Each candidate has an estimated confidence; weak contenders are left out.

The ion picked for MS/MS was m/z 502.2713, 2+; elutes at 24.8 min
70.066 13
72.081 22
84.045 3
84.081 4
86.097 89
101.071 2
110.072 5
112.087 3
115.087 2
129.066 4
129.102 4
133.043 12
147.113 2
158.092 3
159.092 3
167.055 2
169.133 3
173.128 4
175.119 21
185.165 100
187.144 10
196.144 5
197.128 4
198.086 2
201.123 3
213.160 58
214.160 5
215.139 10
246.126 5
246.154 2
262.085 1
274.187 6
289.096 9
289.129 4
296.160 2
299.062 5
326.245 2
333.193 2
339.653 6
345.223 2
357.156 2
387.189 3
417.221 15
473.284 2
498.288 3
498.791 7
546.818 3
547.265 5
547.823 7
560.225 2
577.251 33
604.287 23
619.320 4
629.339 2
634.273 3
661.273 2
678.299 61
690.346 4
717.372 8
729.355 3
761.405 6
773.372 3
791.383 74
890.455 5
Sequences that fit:
1. LVITC[Carbamidomethyl]GNAR: secure, 99%
Modified residues: carbamidomethylation on C5
Molecular formula: C41H74N14O13S
Precursor error: -0.0 ppm
Intensity explained: 75%
Cleavages seen: 7 of 8
Protein match: Beta sliding clamp (dnaN, Q0RUQ2)
Organism: Frankia alni
Measured neutral mass: 1002.528 Da
Order not shown by the fragments: G6-N7
Annotated peaks: 175.119 -> y1, 246.154 -> y2, 417.221 -> y4, 577.251 -> y5, 289.129 -> y5++, 678.299 -> y6, 339.653 -> y6++, 791.383 -> y7, 890.455 -> y8, 213.160 -> b2, 326.245 -> b3, 158.092 -> y1-NH3, 560.225 -> y5-NH3, 661.273 -> y6-NH3, 773.372 -> y7-H2O, 387.189 -> y7-H2O++, 185.165 -> a2, 187.144 -> internal-IT-CO, 197.128 -> internal-IT-H2O, 215.139 -> internal-IT, 262.085 -> internal-TC[Carbamidomethyl], 72.081 -> imm. V, 86.097 -> imm. L/I, 112.087 -> imm. R-NH3, 133.043 -> imm. C(cam)

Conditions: organism=Frankia alni ACN14a. Digestion was done with trypsin. Spectrometer: Q Exactive.